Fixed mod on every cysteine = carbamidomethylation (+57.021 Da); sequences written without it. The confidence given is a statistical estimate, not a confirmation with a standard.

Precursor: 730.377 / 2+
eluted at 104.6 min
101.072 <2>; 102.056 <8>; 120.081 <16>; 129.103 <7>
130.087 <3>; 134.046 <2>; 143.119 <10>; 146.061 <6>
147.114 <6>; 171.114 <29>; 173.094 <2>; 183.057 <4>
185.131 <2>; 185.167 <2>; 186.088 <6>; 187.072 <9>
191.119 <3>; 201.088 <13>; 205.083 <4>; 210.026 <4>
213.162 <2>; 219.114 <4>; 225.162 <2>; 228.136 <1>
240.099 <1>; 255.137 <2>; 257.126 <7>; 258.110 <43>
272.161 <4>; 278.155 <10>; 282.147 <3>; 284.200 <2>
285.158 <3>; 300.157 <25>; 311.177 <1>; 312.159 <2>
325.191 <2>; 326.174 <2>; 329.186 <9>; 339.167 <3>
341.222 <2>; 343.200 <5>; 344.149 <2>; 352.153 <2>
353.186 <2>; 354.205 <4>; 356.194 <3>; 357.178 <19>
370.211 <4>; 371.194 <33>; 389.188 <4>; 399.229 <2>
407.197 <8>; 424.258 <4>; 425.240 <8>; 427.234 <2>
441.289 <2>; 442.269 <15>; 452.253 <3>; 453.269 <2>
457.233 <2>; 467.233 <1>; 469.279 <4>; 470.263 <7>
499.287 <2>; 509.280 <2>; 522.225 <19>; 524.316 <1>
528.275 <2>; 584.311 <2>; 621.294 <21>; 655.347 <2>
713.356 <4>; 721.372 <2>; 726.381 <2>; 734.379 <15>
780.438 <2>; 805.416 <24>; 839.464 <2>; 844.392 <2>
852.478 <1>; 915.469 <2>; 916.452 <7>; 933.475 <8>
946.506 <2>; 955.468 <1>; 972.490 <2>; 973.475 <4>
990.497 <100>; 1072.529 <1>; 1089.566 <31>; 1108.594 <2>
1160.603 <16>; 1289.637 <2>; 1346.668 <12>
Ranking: {"IGEAVGQAIVDEMK": 0.99}
Modified residues: none; Intensity explained: 83%; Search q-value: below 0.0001; Precursor neutral mass: 1458.739 Da; Order not shown by the fragments: none
What each peak is: [(101.072, "Imm-Q"), (102.056, "Imm-E"), (129.103, "y1-H2O"), (130.087, "y1-NH3"), (143.119, "a2"), (147.114, "y1"), (171.114, "b2"), (173.094, "internal-EA-CO"), (185.131, "internal-AI"), (185.167, "internal-IV-CO"), (186.088, "internal-GQ"), (187.072, "internal-GE"), (201.088, "internal-EA"), (213.162, "internal-IV"), (228.136, "internal-AVG"), (240.099, "internal-GEA-H2O"), (257.126, "internal-GQA"), (258.110, "internal-GEA"), (272.161, "a3"), (278.155, "y2"), (282.147, "b3-H2O"), (284.200, "internal-AIV"), (285.158, "internal-VGQ"), (300.157, "b3"), (343.200, "a4"), (344.149, "internal-VDE"), (353.186, "b4-H2O"), (356.194, "internal-AVGQ"), (357.178, "internal-GEAV"), (370.211, "internal-GQAI"), (371.194, "b4"), (389.188, "y3-H2O"), (407.197, "y3"), (442.269, "a5"), (452.253, "b5-H2O"), (457.233, "internal-IVDE"), (470.263, "b5"), (509.280, "b6-H2O"), (522.225, "y4"), (621.294, "y5"), (655.347, "b7"), (721.372, "precursor-H2O 2+"), (726.381, "b8"), (734.379, "y6"), (805.416, "y7"), (839.464, "b9"), (915.469, "y8-H2O"), (916.452, "y8-NH3"), (933.475, "y8"), (972.490, "y9-H2O"), (973.475, "y9-NH3"), (990.497, "y9"), (1089.566, "y10"), (1160.603, "y11"), (1289.637, "y12"), (1346.668, "y13")]

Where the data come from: The protein sample was treated with trypsin for digestion. The spectra were recorded on Q Exactive.